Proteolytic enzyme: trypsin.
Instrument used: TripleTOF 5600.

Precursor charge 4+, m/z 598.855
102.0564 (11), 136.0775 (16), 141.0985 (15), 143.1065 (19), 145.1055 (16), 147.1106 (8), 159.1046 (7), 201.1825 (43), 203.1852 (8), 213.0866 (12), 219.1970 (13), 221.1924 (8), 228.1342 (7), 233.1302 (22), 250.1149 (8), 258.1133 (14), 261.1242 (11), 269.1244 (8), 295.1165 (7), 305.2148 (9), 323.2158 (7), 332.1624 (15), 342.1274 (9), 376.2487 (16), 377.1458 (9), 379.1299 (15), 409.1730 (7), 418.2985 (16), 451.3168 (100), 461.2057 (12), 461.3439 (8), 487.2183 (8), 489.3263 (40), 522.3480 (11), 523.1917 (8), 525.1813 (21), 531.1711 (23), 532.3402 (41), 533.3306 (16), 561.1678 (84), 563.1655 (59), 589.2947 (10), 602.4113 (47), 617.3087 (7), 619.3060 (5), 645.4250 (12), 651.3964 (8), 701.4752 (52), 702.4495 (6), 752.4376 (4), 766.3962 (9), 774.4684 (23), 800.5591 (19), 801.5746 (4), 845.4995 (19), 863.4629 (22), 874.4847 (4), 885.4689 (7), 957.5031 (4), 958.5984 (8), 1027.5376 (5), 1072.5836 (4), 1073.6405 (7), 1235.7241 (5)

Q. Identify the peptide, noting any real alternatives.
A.
- [iTRAQ8plex]-ALIVVPYAEGVIPDEAK[iTRAQ8plex] (prob. 99%)

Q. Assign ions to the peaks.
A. 451.3168 = y1, 522.3480 = y2, 651.3964 = y3, 863.4629 = y5, 376.2487 = b1, 489.3263 = b2, 602.4113 = b3, 701.4752 = b4, 800.5591 = b5, 461.3439 = a2, 342.1274 = int PDE, 136.0775 = Imm-Y